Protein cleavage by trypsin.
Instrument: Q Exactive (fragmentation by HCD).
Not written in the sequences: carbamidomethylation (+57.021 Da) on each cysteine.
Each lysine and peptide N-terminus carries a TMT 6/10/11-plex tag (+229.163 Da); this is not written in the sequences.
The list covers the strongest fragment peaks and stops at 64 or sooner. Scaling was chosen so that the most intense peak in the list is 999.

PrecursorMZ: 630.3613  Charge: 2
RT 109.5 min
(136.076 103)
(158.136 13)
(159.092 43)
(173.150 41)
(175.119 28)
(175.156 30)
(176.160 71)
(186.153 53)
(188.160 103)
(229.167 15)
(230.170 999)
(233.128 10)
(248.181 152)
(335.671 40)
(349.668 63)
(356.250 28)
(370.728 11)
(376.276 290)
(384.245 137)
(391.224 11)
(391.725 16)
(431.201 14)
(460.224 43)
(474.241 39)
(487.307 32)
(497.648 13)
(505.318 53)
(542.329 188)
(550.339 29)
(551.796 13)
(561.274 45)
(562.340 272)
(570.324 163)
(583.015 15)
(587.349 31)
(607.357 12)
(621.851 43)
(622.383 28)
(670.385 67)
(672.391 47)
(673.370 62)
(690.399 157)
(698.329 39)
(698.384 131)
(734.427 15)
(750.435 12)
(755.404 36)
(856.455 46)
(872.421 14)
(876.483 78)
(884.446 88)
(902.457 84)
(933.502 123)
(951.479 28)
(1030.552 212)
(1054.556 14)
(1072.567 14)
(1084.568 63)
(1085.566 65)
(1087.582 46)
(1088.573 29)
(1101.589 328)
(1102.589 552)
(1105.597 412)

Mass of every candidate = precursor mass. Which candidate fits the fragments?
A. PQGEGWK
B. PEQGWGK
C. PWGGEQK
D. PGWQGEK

PGWQGEK, option D.

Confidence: firm, 99%
Peaks accounted for:
  159.092 imm(W)
  230.170 intact tag
  356.250 a(2)
  376.276 y(1)
  384.245 b(2)
  487.307 y(2)-H2O
  505.318 y(2)
  542.329 a(3)
  562.340 y(3)
  570.324 b(3)
  621.851 precursor-NH3++
  670.385 a(4)
  672.391 y(4)-H2O
  673.370 y(4)-NH3
  690.399 y(4)
  698.384 b(4)
  755.404 b(5)
  856.455 a(6)
  876.483 y(5)
  884.446 b(6)
  933.502 y(6)